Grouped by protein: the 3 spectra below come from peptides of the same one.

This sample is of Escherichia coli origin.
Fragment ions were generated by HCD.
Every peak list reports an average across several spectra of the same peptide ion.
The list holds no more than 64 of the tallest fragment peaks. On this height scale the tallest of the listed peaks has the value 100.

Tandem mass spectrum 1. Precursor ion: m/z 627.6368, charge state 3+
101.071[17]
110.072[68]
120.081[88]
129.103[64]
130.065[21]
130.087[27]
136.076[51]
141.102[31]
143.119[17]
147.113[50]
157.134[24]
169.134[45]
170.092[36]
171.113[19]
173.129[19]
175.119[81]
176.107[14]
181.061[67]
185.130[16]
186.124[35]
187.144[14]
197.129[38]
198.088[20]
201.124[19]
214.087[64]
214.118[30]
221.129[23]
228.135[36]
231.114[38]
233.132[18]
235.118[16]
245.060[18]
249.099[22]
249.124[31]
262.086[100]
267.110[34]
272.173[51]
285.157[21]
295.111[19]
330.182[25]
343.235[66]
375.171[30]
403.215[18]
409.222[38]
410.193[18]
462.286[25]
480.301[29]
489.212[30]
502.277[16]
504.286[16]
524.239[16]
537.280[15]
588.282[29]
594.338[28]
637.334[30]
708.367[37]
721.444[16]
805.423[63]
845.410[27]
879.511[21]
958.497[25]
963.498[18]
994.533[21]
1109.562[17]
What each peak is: 175.119 = y1; 409.222 = y3; 637.334 = y5; 708.367 = y6; 805.423 = y7; 403.215 = y7++; 963.498 = y9; 171.113 = b2; 537.280 = b6; 143.119 = a2; 110.072 = immonium H; 120.081 = immonium F; 136.076 = immonium Y
First choice: IGTAHGM(+15.99)YASAPALDFSR
Estimated probability: 0.99
Competing matches: nothing close

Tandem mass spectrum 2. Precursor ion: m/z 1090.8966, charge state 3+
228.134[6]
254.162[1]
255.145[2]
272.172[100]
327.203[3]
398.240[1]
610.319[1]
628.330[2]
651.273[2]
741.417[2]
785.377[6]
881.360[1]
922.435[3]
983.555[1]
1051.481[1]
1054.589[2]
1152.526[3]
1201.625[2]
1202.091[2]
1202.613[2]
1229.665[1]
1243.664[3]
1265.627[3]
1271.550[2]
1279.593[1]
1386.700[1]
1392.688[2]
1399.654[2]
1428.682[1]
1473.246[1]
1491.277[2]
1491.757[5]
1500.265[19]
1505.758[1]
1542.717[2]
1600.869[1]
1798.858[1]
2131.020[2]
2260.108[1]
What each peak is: 272.172 = y2; 785.377 = y7; 922.435 = y8; 1051.481 = y9; 1152.526 = y10; 1428.682 = y12; 1542.717 = y13; 1386.700 = y24++; 228.134 = b2; 327.203 = b3; 398.240 = b4; 628.330 = b6; 741.417 = b7; 983.555 = b9; 1054.589 = b10; 1600.869 = b15; 1243.664 = b22++; 1500.265 = b27++; 254.162 = y2-H2O; 255.145 = y2-NH3; 610.319 = b6-H2O; 1491.757 = b27-NH3++
First choice: INVATELKNAFSQALKNYLTEHPEATDPR
Estimated probability: 0.99
Competing matches: nothing close

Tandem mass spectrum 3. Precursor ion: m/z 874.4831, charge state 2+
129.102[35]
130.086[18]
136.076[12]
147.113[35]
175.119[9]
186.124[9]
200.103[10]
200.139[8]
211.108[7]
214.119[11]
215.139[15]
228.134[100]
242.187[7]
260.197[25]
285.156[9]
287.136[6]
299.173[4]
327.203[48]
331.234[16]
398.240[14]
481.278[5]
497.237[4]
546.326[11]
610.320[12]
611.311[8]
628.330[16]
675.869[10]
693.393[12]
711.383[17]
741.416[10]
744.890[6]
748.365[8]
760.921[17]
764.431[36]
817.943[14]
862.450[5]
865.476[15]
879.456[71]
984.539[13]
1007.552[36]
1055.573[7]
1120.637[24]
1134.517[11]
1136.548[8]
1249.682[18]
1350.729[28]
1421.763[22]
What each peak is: 147.113 = y1; 260.197 = y2; 331.234 = y3; 546.326 = y5; 693.393 = y6; 764.431 = y7; 879.456 = y8; 1007.552 = y9; 1120.637 = y10; 1249.682 = y11; 1350.729 = y12; 675.869 = y12++; 1421.763 = y13; 711.383 = y13++; 760.921 = y14++; 817.943 = y15++; 228.134 = b2; 327.203 = b3; 398.240 = b4; 628.330 = b6; 741.416 = b7; 984.539 = b9; 1055.573 = b10; 744.890 = b14++; 129.102 = y1-H2O; 130.086 = y1-NH3; 242.187 = y2-H2O; 211.108 = b2-NH3; 481.278 = b5-H2O; 610.320 = b6-H2O; 200.139 = a2; 865.476 = prec-H2O++; 186.124 = NV-CO internal; 200.103 = QA internal; 214.119 = NV internal; 285.156 = NVA internal; 287.136 = SQA internal
First choice: INVATELKN(+0.98)AFSQALK
Estimated probability: 0.99
Competing matches: nothing close

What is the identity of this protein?
D-tagatose-1,6-bisphosphate aldolase subunit GatY (gatY, P0C8J6).

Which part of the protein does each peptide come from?
IGTAHGMYASAPALDFSR (176-193), INVATELKNAFSQALK (229-244), INVATELKNAFSQALKNYLTEHPEATDPR (229-257).

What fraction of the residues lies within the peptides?
Sequence coverage is 17% (47 of 284 residues).